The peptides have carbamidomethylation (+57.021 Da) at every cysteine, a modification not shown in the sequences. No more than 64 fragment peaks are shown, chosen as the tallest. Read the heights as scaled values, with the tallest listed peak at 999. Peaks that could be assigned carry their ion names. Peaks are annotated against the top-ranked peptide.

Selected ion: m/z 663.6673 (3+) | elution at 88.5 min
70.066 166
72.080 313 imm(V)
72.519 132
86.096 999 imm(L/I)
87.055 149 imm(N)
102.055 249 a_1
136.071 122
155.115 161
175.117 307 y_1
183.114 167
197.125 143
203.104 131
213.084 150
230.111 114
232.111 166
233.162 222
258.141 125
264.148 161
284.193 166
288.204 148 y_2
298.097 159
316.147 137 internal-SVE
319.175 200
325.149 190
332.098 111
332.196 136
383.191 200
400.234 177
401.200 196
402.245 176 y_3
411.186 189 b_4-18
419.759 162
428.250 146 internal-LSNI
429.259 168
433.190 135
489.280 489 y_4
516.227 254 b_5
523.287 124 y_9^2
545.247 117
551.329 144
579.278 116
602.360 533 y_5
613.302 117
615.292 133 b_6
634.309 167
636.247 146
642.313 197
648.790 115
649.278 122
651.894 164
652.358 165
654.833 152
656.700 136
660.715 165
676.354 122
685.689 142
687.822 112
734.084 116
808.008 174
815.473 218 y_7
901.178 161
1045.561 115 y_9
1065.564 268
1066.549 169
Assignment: EEGLSVEAETENVLSNIR (confident)
Chemical formula: C82H137N23O34 | Calculated monoisotopic mass: 1987.9698 Da | Precursor mass error: +5.1 ppm | Explained intensity: 39% | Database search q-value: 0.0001 | Residues whose order the peaks leave open: E1-S5, E7-E9, T10-E11, N12-V13

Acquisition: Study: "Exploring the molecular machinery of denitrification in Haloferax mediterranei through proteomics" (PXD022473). Sample origin: Haloferax mediterranei ATCC 33500. Conditions of this sample: strain: R-4 (ATCC 33500); material: membrane fraction (detergent micelles); genotype: wild type; treatment: anaerobic with 50 mM nitrate (denitrifying); time: 6 days anaerobic incubation; medium: 20% salt water with 0.5% yeast extract; extract: Triton X-100 solubilised membrane proteins; method: reversed-phase peptide LC, positive ESI QTOF, Auto MS/MS. Enzyme used for proteolysis: trypsin. Fragmentation type: CID.